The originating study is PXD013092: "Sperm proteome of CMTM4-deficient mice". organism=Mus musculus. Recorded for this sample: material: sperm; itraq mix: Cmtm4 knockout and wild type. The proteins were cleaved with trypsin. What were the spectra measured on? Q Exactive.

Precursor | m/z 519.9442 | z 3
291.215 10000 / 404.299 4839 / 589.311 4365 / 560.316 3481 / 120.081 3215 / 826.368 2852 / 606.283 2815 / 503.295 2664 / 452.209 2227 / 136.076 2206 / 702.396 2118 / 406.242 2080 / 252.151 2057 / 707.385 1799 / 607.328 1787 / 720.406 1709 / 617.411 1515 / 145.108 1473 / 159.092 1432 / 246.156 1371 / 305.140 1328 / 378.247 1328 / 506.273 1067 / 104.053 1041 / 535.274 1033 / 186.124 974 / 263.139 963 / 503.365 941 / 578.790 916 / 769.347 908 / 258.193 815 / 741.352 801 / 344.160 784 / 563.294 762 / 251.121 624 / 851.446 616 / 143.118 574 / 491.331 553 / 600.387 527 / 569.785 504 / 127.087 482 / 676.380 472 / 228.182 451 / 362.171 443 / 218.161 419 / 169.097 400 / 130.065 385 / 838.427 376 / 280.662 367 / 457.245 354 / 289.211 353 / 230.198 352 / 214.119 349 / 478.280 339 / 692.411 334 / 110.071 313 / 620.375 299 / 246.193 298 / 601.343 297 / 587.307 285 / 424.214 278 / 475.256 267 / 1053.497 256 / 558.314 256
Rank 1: [+144.1021]-TPYTIMFGPDK[+144.1021]
Est. probability: 0.99
Lower-ranked matches: -
Bond coverage: 8 of 10
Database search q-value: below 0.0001
Source protein: Calnexin (Canx, P35564)
Measured neutral mass: 1556.811 Da
Order not shown by the fragments: P2-Y3, T4-I5
Fragment assignments:
y1: 291.215
y2: 406.242
y3: 503.295
y3^2: 252.151
y4: 560.316
y4^2: 280.662
y5: 707.385
y6: 838.427
b1: 246.156
b3: 506.273
b5: 720.406
b6: 851.446
b4-18: 589.311
b5-18: 702.396
a1: 218.161
a3: 478.280
a5: 692.411
int PYT-18: 344.160
int PYT: 362.171
int PYTI: 475.256
imm M: 104.053
imm F: 120.081
imm Y: 136.076
cleaved tag: 145.108